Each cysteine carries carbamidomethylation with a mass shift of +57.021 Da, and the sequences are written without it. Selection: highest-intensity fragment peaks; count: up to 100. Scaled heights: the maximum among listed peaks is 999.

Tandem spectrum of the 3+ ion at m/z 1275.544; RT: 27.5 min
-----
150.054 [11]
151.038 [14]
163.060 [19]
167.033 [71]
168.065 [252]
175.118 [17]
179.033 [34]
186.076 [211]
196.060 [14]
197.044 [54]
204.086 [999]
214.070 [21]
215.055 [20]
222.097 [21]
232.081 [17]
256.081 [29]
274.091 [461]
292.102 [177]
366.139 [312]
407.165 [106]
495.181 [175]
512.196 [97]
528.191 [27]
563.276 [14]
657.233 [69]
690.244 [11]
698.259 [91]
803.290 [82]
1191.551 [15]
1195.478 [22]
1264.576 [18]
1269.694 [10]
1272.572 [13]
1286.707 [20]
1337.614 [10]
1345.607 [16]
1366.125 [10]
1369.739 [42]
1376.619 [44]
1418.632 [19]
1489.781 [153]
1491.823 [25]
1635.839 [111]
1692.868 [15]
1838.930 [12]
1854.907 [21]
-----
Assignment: unidentified

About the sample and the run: Protease: trypsin. Frag. method: HCD.